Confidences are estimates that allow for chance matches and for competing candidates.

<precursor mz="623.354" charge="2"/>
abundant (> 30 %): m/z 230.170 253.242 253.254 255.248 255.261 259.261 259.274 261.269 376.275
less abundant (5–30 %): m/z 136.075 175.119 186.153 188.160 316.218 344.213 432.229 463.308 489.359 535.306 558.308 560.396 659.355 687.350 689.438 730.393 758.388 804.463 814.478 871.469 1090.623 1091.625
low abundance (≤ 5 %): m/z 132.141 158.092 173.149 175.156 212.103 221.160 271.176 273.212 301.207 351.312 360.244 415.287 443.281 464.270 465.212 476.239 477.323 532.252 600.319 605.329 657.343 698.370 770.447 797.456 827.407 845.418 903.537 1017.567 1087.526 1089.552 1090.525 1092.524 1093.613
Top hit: (+229.16)-SDPAGTSLIR
Match confidence: 90%
Chemical formula: C50[13C]4H93N14[15N]O18; Monoisotopic mass: 1244.6928 Da; Explained intensity: 18%; Bonds covered: 6 of 9; Neutral mass: 1244.693 Da
Peaks accounted for:
y1	175.119
y8	814.478
b2	432.229
b4	600.319
b5	657.343
b6	758.388
b7	845.418
y1-NH3	158.092
y2-NH3	271.176
y8-NH3	797.456
b7-H2O	827.407
a6	730.393
intact tag	230.170

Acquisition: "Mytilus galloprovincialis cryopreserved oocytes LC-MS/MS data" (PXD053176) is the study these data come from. In terms of species, the sample is from Mytilus galloprovincialis. The sample: material: oocytes; multiplexed conditions: seawater control, DMSO 1.5 M, ethylene glycol 1.5 M, each cryoprotectant with flash freezing or monitored slow freezing; fraction: 3. The proteins underwent trypsin digestion. Note that the instrument was LTQ Orbitrap Elite.